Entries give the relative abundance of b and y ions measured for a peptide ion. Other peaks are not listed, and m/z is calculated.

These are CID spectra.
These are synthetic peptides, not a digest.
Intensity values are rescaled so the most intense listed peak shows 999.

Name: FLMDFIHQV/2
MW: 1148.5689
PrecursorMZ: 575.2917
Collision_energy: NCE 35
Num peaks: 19
246.145 33 y2+
261.160 347 b2+
322.182 5 y5++
379.695 5 y6++
383.204 306 y3+
392.200 53 b3+
445.215 91 y7++
496.288 191 y4+
501.758 36 y8++
507.227 139 b4+
516.752 246 b8++
643.356 154 y5+
654.296 108 b5+
758.383 348 y6+
767.380 155 b6+
889.424 999 y7+
904.439 51 b7+
1002.508 36 y8+
1032.497 21 b8+

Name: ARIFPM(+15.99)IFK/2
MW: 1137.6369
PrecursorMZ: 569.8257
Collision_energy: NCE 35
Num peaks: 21
228.146 87 b2+
293.179 69 b5++
294.181 447 y2+
326.180 26 y5++
341.230 45 b3+
366.697 314 b6++
407.265 121 y3+
423.239 366 b7++
456.257 106 y7++
488.298 394 b4+
496.773 193 b8++
534.307 128 y8++
554.301 362 y4+
585.351 40 b5+
651.353 280 y5+
732.386 418 b6+
798.422 113 y6+
845.470 999 b7+
911.506 252 y7+
992.539 696 b8+
1067.607 2 y8+

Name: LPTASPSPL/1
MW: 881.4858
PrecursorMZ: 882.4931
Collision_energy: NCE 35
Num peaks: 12
312.192 30 b3+
316.187 87 y3+
383.229 92 b4+
413.239 634 y4+
470.261 771 b5+
500.271 368 y5+
567.314 81 b6+
571.309 97 y6+
654.346 999 b7+
672.356 67 y7+
751.398 116 b8+
769.409 377 y8+

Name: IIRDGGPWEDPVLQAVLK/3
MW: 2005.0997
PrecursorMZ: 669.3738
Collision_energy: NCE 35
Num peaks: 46
192.142 1 b3++
227.175 21 b2+
260.197 52 y2+
278.166 1 b5++
279.684 2 y5++
336.226 6 y6++
355.203 19 b7++
359.265 28 y3+
383.277 32 b3+
430.302 93 y4+
434.287 620 y8++
448.243 88 b8++
491.800 194 y9++
498.303 71 b4+
512.764 264 b9++
555.325 43 b5+
556.322 78 y10++
558.361 125 y5+
570.278 999 b10++
612.346 93 b6+
618.804 104 b11++
649.361 58 y11++
671.445 5 y6+
697.888 20 y12++
709.399 22 b7+
724.880 61 b13++
726.398 24 y13++
754.909 30 y14++
770.513 112 y7+
788.910 107 b14++
812.422 34 y15++
867.566 659 y8+
873.962 277 b16++
890.473 138 y16++
895.478 105 b8+
930.504 160 b17++
947.015 19 y17++
982.593 265 y9+
1024.521 121 b9+
1111.636 47 y10+
1139.548 243 b10+
1236.601 1 b11+
1297.715 6 y11+
1335.669 4 b12+
1394.768 1 y12+
1448.753 1 b13+

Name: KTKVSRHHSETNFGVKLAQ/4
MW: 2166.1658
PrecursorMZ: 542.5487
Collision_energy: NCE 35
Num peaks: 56
153.109 1 b4+++
182.120 2 b5+++
218.114 18 y2+
229.160 2 b4++
230.150 7 b2+
234.154 12 b6+++
279.684 19 y5++
279.840 19 b7+++
308.195 50 y6++
325.526 4 b8+++
331.198 19 y3+
350.727 9 b6++
354.537 4 b9+++
381.729 162 y7++
397.551 45 b10+++
419.256 26 b7++
431.234 46 b11+++
438.751 24 y8++
444.230 10 y12+++
457.313 51 b4+
459.293 341 y4+
469.248 596 b12+++
487.786 80 b8++
489.274 44 y9++
531.302 418 b9++
537.278 49 b14+++
558.361 243 y5+
570.301 161 b15+++
570.961 63 y15+++
595.823 78 b10++
597.312 50 y11++
603.983 8 y16+++
615.382 819 y6+
646.347 53 b11++
646.682 53 y17+++
650.694 128 b17+++
665.841 28 y12++
680.364 263 y18+++
700.446 19 b6+
703.368 999 b12++
734.371 7 y13++
762.451 155 y7+
776.903 162 b13++
805.413 179 b14++
812.421 1 y14++
837.505 2 b7+
854.948 124 b15++
855.937 42 y15++
876.494 15 y8+
905.471 1 y16++
918.995 11 b16++
969.519 1 y17++
974.564 3 b8+
975.537 3 b17++
977.541 6 y9+
1020.043 1 y18++

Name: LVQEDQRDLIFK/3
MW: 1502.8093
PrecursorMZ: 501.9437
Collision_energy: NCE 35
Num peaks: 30
147.113 2 y1+
204.136 1 y3++
213.160 275 b2+
294.181 17 y2+
318.192 1 y5++
341.218 58 b3+
396.242 9 y6++
407.265 10 y3+
435.227 6 b7++
460.272 899 y7++
470.261 18 b4+
492.741 7 b8++
517.785 68 y8++
520.349 23 y4+
549.283 9 b9++
582.306 394 y9++
585.288 168 b5+
635.376 6 y5+
646.336 999 y10++
679.359 6 b11++
695.870 461 y11++
713.346 1 b6+
791.477 1 y6+
869.448 1 b7+
919.536 8 y7+
984.474 1 b8+
1034.563 2 y8+
1097.559 2 b9+
1163.605 1 y9+
1210.643 1 b10+

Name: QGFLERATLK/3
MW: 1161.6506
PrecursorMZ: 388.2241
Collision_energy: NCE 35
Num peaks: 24
147.113 42 y1+
181.126 1 y3++
186.087 12 b2+
216.644 6 y4++
260.197 16 y2+
294.695 245 y5++
333.156 12 b3+
359.216 999 y6++
361.245 35 y3+
366.195 23 b6++
415.758 517 y7++
432.282 49 y4+
446.240 12 b4+
452.238 38 b8++
489.293 234 y8++
508.780 113 b9++
517.803 136 y9++
575.282 52 b5+
588.383 46 y5+
717.425 1 y6+
731.383 1 b6+
802.421 1 b7+
830.509 1 y7+
903.468 1 b8+

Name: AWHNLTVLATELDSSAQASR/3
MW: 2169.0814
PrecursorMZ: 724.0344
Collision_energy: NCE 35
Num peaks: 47
231.127 10 y4++
255.116 18 b4++
258.124 19 b2+
262.151 270 y2+
311.658 3 b5++
333.188 368 y3+
362.182 17 b6++
395.183 39 b3+
411.191 30 y8++
411.716 30 b7++
461.247 529 y4+
467.733 62 y9++
468.259 26 b8++
503.777 57 b9++
509.226 53 b4+
532.254 640 y10++
532.284 640 y5+
554.301 137 b10++
582.778 48 y11++
618.822 343 b11++
619.316 717 y6+
622.310 56 b5+
674.839 67 y13++
675.364 446 b12++
706.348 999 y7+
723.357 2 b6+
732.878 155 b13++
774.897 42 y15++
776.394 374 b14++
821.375 958 y8+
822.426 549 b7+
831.439 30 y16++
855.428 352 b16++
888.460 62 y17++
919.458 553 b17++
934.459 353 y9+
935.510 330 b8+
954.976 685 b18++
956.990 107 y18++
998.492 561 b19++
1006.547 183 b9+
1063.501 78 y10+
1107.595 69 b10+
1164.549 87 y11+
1235.586 30 y12+
1236.637 76 b11+
1349.721 11 b12+

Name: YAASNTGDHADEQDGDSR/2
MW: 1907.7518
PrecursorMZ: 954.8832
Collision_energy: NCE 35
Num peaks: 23
393.177 134 b4+
434.199 412 y4+
507.220 186 b5+
616.744 119 b12++
677.285 189 y6+
758.798 92 y14++
780.316 347 b8+
806.328 424 y7+
837.833 795 y16++
917.375 526 b9+
921.354 375 y8+
988.412 451 b10+
992.392 999 y9+
1103.439 676 b11+
1129.450 821 y10+
1232.481 656 b12+
1244.477 121 y11+
1301.499 693 y12+
1360.540 344 b13+
1402.547 162 y13+
1475.567 844 b14+
1532.588 103 b15+
1647.615 511 b16+

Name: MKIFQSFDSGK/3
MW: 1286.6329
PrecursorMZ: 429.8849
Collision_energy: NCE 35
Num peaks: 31
146.087 1 y3++
147.113 37 y1+
187.117 7 b3++
203.600 15 y4++
204.134 23 y2+
260.143 145 b2+
277.134 176 y5++
291.166 357 y3+
320.650 168 y6++
324.681 373 b5++
368.197 171 b6++
373.227 92 b3+
384.680 111 y7++
406.193 674 y4+
441.731 51 b7++
458.214 62 y8++
499.244 211 b8++
514.756 236 y9++
520.295 132 b4+
542.760 19 b9++
553.262 529 y5+
571.271 173 b10++
578.803 879 y10++
640.294 999 y6+
648.354 222 b5+
735.386 102 b6+
768.352 40 y7+
882.454 7 b7+
915.421 7 y8+
997.481 2 b8+
1028.505 7 y9+

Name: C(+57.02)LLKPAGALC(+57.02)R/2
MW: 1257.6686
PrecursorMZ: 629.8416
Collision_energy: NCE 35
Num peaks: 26
274.122 137 b2+
324.168 8 y6++
335.150 5 y2+
342.199 7 b6++
372.695 22 y7++
387.206 277 b3+
406.228 2 b8++
436.742 40 y8++
448.234 12 y3+
462.770 4 b9++
493.284 28 y9++
515.301 30 b4+
519.271 7 y4+
542.786 7 b10++
549.826 24 y10++
576.292 46 y5+
612.354 138 b5+
647.329 28 y6+
683.391 8 b6+
740.412 5 b7+
744.382 999 y7+
811.449 7 b8+
872.477 126 y8+
924.534 9 b9+
985.561 77 y9+
1084.564 10 b10+

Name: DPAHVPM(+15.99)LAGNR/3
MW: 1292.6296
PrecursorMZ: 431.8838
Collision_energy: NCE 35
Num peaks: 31
145.085 1 y2++
175.119 18 y1+
209.114 36 y4++
211.095 2 b4++
213.087 22 b2+
265.656 49 y5++
284.124 12 b3+
289.162 19 y2+
309.156 56 b6++
339.174 21 y6++
346.183 844 y3+
382.673 440 b7++
387.700 364 y7++
417.220 508 y4+
421.183 31 b4+
437.234 5 y8++
439.215 337 b8++
474.734 999 b9++
503.245 28 b10++
505.764 46 y9++
520.251 132 b5+
530.305 295 y5+
541.282 209 y10++
560.266 4 b11++
589.809 13 y11++
617.304 10 b6+
677.340 20 y6+
764.340 111 b7+
774.393 6 y7+
873.461 3 y8+
877.424 36 b8+

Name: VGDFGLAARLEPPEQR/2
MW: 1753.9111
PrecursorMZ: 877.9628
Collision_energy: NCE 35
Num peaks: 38
272.124 2 b3+
303.178 78 y2+
419.193 4 b4+
432.220 6 y3+
444.240 7 b9++
476.214 6 b5+
529.273 19 y4+
548.299 15 y9++
565.304 5 b11++
583.817 18 y10++
589.298 9 b6+
626.326 616 y5+
640.359 9 y11++
660.335 10 b7+
662.356 16 b13++
668.870 16 y12++
726.878 8 b14++
731.372 17 b8+
742.404 999 y13++
755.368 27 y6+
790.907 16 b15++
799.918 75 y14++
828.429 19 y15++
887.473 23 b9+
1000.557 27 b10+
1024.553 8 y8+
1095.591 7 y9+
1129.600 561 b11+
1166.628 9 y10+
1226.653 14 b12+
1279.712 10 y11+
1323.706 3 b13+
1336.733 1 y12+
1452.748 149 b14+
1483.802 2 y13+
1580.807 34 b15+
1598.828 7 y14+
1655.850 1 y15+